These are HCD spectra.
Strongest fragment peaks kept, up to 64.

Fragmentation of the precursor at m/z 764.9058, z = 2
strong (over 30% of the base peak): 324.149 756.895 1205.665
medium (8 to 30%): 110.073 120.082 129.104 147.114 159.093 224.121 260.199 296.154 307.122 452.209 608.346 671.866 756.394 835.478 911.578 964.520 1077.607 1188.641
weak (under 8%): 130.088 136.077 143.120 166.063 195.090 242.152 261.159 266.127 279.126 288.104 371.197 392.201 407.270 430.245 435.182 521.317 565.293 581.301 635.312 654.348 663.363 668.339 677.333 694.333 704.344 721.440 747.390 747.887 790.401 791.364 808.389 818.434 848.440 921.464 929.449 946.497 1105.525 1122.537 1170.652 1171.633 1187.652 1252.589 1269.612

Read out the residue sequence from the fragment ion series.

Precursor: m/z 764.9058; charge: 2+; neutral mass: 1527.797 Da.

y series, read from the C-terminus, beginning at water plus a proton (19.018):
y1 147.114: +128.096 = K
y2 260.199: +113.085 = L/I
y3 407.270: +147.071 = F
y4 521.317: +114.047 = N
y5 608.346: +87.029 = S
y7 835.478: +227.132 = a gap that could be A + R, or L/I + N, or Q + V
y8 964.520: +129.042 = E
y9 1077.607: +113.087 = L/I
y10 1205.665: +128.058 = Q
Gap between the last y ion and the whole peptide (MH+): 323.14 = a gap that could be H + W

Take a proton (1.007) as the start and read the b series from the N-terminus:
b2 324.149: +323.142 = a gap that could be H + W
b3 452.209: +128.060 = Q
b4 565.293: +113.084 = L/I
b5 694.333: +129.040 = E
b6 808.389: +114.056 = N
b7 921.464: +113.075 = L/I
b9 1122.537: +201.073 = a gap that could be N + S
b10 1269.612: +147.075 = F
Mass difference, last b ion to MH+ minus H2O: 241.18 = a gap that could be K + L/I

These steps get as far as {323.142}QLENLSNFLK, leaving the gaps open. Mass does not tell L from I, so L stands for either.

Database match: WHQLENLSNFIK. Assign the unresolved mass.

WH weighs 323.138, for the gap of 323.142.
Peptide mass: 1527.783 Da (calculated).

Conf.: 99%
What each peak is:
y1+: 147.11
y2+: 260.20
y3+: 407.27
y4+: 521.32
y5+: 608.35
y7+: 835.48
y8+: 964.52
y9+: 1077.61
y10+: 1205.67
y11++: 671.87
b2+: 324.15
b3+: 452.21
b4+: 565.29
b5+: 694.33
b6+: 808.39
b7+: 921.46
b9+: 1122.54
b10+: 1269.61
b10++: 635.31
y1-H2O+: 129.10
y1-NH3+: 130.09
y10-H2O+: 1187.65
y10-NH3+: 1188.64
b3-NH3+: 435.18
b9-NH3+: 1105.53
b10-NH3+: 1252.59
a2+: 296.15
precursor-NH3++: 756.39
internal QL: 242.15
internal HQ: 266.13
internal QLE: 371.20
imm H: 110.07
imm F: 120.08
imm W: 159.09
precursor-NH3++ iso1: 756.90